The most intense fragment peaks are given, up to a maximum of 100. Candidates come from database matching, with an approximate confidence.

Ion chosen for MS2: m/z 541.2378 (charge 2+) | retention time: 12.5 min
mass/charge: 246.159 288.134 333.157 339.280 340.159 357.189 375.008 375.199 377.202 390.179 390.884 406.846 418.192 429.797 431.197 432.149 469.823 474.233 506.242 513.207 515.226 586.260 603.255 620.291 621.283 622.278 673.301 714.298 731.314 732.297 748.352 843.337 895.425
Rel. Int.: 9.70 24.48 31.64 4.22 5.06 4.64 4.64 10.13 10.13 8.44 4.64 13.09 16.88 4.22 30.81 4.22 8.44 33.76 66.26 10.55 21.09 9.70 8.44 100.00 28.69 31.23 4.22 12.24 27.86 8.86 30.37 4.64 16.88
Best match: EGFQNMEAR (prob. 0.99)
Mass error: -4.4 ppm | Intensity explained: 46% | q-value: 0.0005 | Measured neutral mass: 1080.461 Da
Fragment ions: y(2)+ 246.159; y(3)+ 375.199; y(4)+ 506.242; y(5)+ 620.291; y(6)+ 748.352; y(7)+ 895.425; y(3)-H2O+ 357.189; y(5)-NH3+ 603.255; y(6)-NH3+ 731.314; FQN internal 390.179

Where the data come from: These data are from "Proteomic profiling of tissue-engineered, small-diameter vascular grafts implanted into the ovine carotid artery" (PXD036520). organism=Ovis aries. Proteomic profiling of biodegradable small-diameter tissue-engineered vascular grafts explanted from the sheep carotid artery after long-term implantation, to find molecular signatures of graft remodelling or failure. Grafts are compared with intact contralateral carotid arteries from the same animals. Proteolysis was carried out with trypsin. Instrument of acquisition: timsTOF Pro.